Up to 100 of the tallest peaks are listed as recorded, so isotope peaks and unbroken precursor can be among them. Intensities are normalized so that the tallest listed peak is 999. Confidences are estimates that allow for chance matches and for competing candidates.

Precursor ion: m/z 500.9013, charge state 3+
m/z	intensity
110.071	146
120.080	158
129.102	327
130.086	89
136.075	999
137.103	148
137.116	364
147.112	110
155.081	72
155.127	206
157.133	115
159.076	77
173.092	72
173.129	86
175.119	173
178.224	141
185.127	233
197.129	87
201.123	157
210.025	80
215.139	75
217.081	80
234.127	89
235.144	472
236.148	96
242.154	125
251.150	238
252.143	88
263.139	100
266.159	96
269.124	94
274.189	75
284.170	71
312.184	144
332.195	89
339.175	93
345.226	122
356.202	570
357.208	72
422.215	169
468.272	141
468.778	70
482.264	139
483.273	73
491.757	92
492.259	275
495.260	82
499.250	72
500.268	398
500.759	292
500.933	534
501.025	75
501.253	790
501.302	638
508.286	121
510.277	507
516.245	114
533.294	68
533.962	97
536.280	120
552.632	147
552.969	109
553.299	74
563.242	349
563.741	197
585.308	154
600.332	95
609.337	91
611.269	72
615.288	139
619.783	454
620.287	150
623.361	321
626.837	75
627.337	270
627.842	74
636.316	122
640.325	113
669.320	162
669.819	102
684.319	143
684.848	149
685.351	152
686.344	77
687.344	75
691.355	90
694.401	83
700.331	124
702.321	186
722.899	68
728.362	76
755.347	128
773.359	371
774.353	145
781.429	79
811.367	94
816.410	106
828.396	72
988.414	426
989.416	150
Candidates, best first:
1. YVLHC[+57.0215]QGTEEEK[+8.0142] [0.99]
Modifications: carbamidomethylation on C5 and a heavy SILAC label on K12
Calculated mass: 1499.6806 Da
Precursor error: +1.0 ppm
Matched intensity: 28%
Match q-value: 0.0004
Protein match: Eukaryotic peptide chain release factor subunit 1 (ETF1, P62495)
Species: Homo sapiens
Precursor neutral mass: 1499.682 Da
Stretches of unproven order: G7-E10
Matched peaks: [(155.127, "y1"), (284.170, "y2"), (700.331, "y6"), (828.396, "y7"), (988.414, "y8"), (563.242, "y9(2+)"), (619.783, "y10(2+)"), (669.320, "y11(2+)"), (263.139, "b2"), (137.116, "y1-H2O"), (266.159, "y2-H2O"), (811.367, "y7-NH3"), (611.269, "y10-NH3(2+)"), (235.144, "a2"), (110.071, "immonium H"), (136.075, "immonium Y"), (236.148, "a2 iso1"), (563.741, "y9(2+) iso1"), (620.287, "y10(2+) iso1"), (669.819, "y11(2+) iso1"), (989.416, "y8 iso1")]

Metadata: Organism(s): Homo sapiens. Experimental condition: strain: PC-3; material: cells; extract: streptavidin pull-down of APEX-biotinylated proteins; silac mix: light empty-vector APEX control and heavy APEX-G3BP1. The enzyme used for digestion was trypsin. Instrument and fragmentation method: Orbitrap Fusion Lumos, HCD.